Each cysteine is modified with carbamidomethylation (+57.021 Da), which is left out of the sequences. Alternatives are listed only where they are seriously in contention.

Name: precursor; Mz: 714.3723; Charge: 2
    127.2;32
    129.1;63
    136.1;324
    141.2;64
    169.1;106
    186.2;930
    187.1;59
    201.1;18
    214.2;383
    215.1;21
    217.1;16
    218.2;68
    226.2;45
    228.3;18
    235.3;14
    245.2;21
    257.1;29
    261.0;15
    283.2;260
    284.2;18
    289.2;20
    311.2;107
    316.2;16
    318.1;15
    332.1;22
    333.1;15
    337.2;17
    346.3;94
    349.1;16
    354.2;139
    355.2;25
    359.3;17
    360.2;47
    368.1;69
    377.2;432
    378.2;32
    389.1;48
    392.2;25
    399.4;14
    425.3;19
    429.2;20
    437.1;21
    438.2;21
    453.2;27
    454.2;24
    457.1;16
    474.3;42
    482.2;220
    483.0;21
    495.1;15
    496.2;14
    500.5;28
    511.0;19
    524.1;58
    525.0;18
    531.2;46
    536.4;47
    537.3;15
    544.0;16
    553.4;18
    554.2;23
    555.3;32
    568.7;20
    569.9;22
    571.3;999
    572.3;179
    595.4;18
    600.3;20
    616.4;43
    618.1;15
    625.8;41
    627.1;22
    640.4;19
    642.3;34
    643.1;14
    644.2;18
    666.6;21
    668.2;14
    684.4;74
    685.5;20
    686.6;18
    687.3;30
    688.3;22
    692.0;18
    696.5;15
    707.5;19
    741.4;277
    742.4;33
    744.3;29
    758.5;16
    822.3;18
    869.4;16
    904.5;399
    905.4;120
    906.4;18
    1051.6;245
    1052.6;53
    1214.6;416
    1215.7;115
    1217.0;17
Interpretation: NVYFYGIPQGAKA
ID confidence: confident
Next best: nothing close
Elemental formula: C68H98N16O18
Theoretical neutral mass: 1426.7245 Da
Precursor error: +3.9 ppm
Share of listed intensity explained: 68%
Backbone bonds with an ion: 10 of 12
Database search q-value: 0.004
Measured neutral mass: 1426.730 Da
Fragment assignments: y2 (218.2), y3 (289.2), y4 (346.3), y5 (474.3), y6 (571.3), y7 (684.4), y8 (741.4), y9 (904.5), y10 (1051.6), y11 (1214.6), b2 (214.2), b3 (377.2), b5 (687.3), b6 (744.3), b3-NH3 (360.2), a2 (186.2), Imm-Y (136.1), b3 isotope (378.2), y6 isotope (572.3), y7 isotope (685.5), y8 isotope (742.4), y9 isotope (905.4), y10 isotope (1052.6), y11 isotope (1215.7)

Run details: The sample was obtained from Sus scrofa domesticus. Conditions of this sample: strain: Duroc; material: seminal plasma extracellular vesicles; method: nano-LC C18, Orbitrap Fusion Lumos, positive mode, data-dependent acquisition. Protein cleavage by trypsin. How were the ions fragmented? By HCD. The fragment scans are low resolution (about ±0.5 m/z).